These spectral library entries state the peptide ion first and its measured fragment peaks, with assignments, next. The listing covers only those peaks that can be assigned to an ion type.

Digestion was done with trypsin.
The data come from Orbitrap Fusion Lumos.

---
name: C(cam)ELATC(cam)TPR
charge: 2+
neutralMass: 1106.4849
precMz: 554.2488
masses: [133.043, 255.145, 262.085, 272.171, 290.080, 403.163, 533.249, 545.246, 634.297, 705.333, 818.417, 947.460]
heights: [18, 8, 48, 8, 65, 24, 17, 7, 52, 84, 100, 13]
annotation: ["a1", "y2-NH3", "a2", "y2", "b2", "b3", "y4", "p-H2O^2", "y5", "y6", "y7", "y8"]
Chance of being right: 0.99

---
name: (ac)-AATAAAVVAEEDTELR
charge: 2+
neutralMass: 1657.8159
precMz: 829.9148
masses: [175.119, 185.092, 244.129, 268.129, 286.138, 288.203, 339.165, 357.177, 428.213, 499.250, 518.296, 598.320, 633.318, 762.357, 891.400, 962.442, 1061.506, 1160.585, 1231.615, 1302.654]
heights: [13, 8, 5, 42, 13, 21, 51, 45, 100, 64, 16, 20, 10, 19, 24, 54, 100, 38, 37, 28]
annotation: ["y1", "b2", "internal ATA", "b3-H2O", "b3", "y2", "b4-H2O", "b4", "b5", "b6", "y4", "b7", "y5", "y6", "y7", "y8", "y9", "y10", "y11", "y12"]
Chance of being right: 0.99

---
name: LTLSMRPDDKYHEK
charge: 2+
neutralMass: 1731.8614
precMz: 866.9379
masses: [110.071, 129.101, 187.144, 215.138, 249.098, 258.144, 267.108, 273.133, 276.154, 301.130, 310.211, 413.214, 576.276, 702.396, 704.371, 785.367, 801.390, 819.400, 914.476, 1029.499, 1031.492, 1157.605, 1302.648, 1320.650, 1457.717, 1558.756, 1586.766, 1732.863]
heights: [9, 3, 3, 4, 2, 8, 9, 2, 5, 3, 2, 17, 4, 4, 5, 2, 2, 3, 15, 21, 2, 6, 6, 6, 25, 6, 20, 100]
annotation: ["Imm-H", "y1-H2O", "a2", "b2", "internal HE-H2O", "y2-H2O", "internal HE", "internal YH-CO", "y2", "internal YH", "b3-H2O", "y3", "y4", "b6", "y5", "b13-NH3^2", "y6-H2O", "y6", "b8", "b9", "y8", "b10", "b11-H2O", "b11", "b12", "a13", "b13", "p"]
Chance of being right: 0.99

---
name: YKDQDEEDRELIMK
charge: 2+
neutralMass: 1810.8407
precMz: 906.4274
masses: [104.053, 129.102, 129.113, 130.086, 136.076, 147.113, 275.138, 278.152, 292.166, 391.237, 407.192, 767.851, 789.465, 824.902, 904.494, 1162.579, 1277.594, 1308.540, 1393.618, 1421.622, 1506.707, 1520.697, 1534.698]
heights: [5, 100, 6, 8, 21, 28, 8, 32, 11, 6, 14, 7, 17, 8, 6, 15, 12, 12, 31, 38, 20, 23, 9]
annotation: ["Imm-M", "y1-H2O", "Imm-R", "y1-NH3", "Imm-Y", "y1", "b2-NH3", "y2", "b2", "y3", "b3", "b12^2", "y6", "y13^2", "y7", "y9", "y10", "b10", "a11", "b11", "a12", "y12", "b12"]
Chance of being right: 0.99